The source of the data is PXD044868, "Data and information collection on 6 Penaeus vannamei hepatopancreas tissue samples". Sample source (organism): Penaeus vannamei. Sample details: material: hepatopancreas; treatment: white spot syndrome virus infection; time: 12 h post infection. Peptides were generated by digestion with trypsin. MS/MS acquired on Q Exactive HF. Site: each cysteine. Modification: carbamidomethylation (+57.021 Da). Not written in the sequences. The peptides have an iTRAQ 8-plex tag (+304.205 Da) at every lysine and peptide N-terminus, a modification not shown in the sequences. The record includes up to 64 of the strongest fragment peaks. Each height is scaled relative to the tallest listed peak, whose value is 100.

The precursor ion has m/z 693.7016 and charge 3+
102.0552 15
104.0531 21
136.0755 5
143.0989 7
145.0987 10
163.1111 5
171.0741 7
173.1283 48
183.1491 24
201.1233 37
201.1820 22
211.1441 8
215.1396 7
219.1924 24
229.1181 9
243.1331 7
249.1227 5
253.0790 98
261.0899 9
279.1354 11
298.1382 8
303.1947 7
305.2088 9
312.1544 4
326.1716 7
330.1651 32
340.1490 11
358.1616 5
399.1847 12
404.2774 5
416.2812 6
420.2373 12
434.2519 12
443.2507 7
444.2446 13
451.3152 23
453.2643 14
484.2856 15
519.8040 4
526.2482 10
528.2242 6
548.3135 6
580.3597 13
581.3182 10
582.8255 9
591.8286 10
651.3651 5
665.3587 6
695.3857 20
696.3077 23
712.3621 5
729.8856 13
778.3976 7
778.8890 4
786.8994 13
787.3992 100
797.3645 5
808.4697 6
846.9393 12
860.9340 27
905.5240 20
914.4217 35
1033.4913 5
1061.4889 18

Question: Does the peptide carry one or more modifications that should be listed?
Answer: Modifications to report: none.

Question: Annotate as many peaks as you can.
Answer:
451.32: y(1) +K
580.36: y(2) +E
695.39: y(3) +D
808.47: y(4) +I
905.52: y(5) +P
453.26: y(5)++
434.25: b(1) +E
581.32: b(2) +F
712.36: b(3) +M
914.42: b(5) +SD
1061.49: b(6) +F
1033.49: a(6)
326.17: PID internal
340.15: IDE-H2O internal
358.16: IDE internal
102.06: Imm-E
104.05: Imm-M

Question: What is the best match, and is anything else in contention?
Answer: EFMSDFIPIDEK (very strong)

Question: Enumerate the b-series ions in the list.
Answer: b1, b2, b3, b5 and b6.

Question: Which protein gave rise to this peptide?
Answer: tRNA-guanosine(34) queuine transglycosylase (C7M84_024917, A0A3R7NAM7), residues 253 to 264.